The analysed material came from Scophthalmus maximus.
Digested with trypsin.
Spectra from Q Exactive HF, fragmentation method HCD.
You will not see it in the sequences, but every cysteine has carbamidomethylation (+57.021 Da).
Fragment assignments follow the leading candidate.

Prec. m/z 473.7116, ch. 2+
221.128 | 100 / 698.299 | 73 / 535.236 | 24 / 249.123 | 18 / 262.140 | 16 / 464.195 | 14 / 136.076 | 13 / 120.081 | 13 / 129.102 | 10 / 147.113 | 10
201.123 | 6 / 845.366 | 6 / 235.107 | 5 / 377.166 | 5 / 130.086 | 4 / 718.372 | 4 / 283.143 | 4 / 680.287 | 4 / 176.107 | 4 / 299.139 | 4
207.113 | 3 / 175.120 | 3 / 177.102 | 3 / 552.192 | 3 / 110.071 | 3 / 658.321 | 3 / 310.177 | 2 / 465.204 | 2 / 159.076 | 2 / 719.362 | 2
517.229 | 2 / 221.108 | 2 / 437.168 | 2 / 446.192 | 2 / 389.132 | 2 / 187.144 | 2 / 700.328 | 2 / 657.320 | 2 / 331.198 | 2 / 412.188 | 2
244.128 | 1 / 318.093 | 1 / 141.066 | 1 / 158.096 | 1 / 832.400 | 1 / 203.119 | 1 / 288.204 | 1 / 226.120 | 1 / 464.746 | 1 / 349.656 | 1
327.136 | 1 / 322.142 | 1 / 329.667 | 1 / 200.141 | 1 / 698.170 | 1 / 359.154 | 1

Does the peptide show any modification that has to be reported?
No, none to report.

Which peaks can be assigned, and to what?
147.11,y1 +K
262.14,y2 +D
377.17,y3 +D
464.20,y4 +S
535.24,y5 +A
698.30,y6 +Y
349.66,y6++
845.37,y7 +F
249.12,b2 +TF
412.19,b3 +Y
129.10,y1-H2O
130.09,y1-NH3
244.13,y2-H2O
359.15,y3-H2O
446.19,y4-H2O
517.23,y5-H2O
680.29,y6-H2O
221.13,a2
141.07,int AS-H2O
159.08,int AS
207.11,int YA-CO
235.11,int YA
318.09,int SDD
322.14,int YAS
389.13,int ASDD
437.17,int YASD
120.08,Imm-F
136.08,Imm-Y

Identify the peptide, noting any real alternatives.
TFYASDDK
How sure: 0.99
Also possible: none in contention

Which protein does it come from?
Hcy-binding domain-containing protein (F2P81_014124, A0A6A4SPI2), residues 70 to 77 (other genes whose proteins hold it: 5).